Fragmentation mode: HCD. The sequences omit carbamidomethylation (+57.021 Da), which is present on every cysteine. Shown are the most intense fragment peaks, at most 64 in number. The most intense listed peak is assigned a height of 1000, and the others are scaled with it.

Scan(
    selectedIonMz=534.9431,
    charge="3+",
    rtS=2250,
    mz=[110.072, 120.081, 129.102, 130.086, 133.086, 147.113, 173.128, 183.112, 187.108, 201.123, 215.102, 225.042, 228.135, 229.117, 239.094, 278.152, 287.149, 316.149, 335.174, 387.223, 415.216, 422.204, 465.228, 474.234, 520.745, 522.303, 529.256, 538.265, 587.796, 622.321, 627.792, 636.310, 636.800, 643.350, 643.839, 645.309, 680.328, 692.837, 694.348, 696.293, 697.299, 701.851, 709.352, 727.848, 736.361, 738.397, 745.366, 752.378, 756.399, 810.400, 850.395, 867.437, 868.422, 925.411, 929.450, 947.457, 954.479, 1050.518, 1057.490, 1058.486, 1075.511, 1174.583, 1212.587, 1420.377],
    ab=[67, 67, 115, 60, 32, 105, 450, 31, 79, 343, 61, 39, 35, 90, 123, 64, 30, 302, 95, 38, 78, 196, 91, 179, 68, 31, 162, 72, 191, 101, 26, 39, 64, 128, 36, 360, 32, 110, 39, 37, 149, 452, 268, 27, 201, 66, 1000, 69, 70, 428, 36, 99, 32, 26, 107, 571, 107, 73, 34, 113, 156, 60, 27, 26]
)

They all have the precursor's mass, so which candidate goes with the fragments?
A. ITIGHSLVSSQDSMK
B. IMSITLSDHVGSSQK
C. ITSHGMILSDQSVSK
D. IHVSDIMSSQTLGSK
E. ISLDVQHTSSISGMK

ISLDVQHTSSISGMK, option E.

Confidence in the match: 99%
Assigned peaks: y14^2+ (745.366) | y9 (947.457) | y13^2+ (701.851) | a2 (173.128) | y8 (810.400) | y12^2+ (645.309) | b2 (201.123) | internal SLD (316.149) | y7 (709.352) | y14-H2O^2+ (736.361) | y4 (422.204) | y11^2+ (587.796) | y9^2+ (474.234) | y10-H2O^2+ (529.256) | y10 (1075.511) | y1-H2O (129.102) | y10-NH3 (1058.486) | y9-H2O (929.450) | y1 (147.113) | y6 (622.321) | y3 (335.174) | y9-H2O^2+ (465.228) | internal LD (229.117) | internal DV-CO (187.108) | internal SLDV (415.216) | b10-H2O (1050.518) | y10^2+ (538.265) | H immonium (110.072) | y2 (278.152) | y12-NH3^2+ (636.800) | internal DV (215.102) | y1-NH3 (130.086) | y11 (1174.583) | y12-H2O^2+ (636.310) | internal VQ (228.135) | b2-H2O (183.112)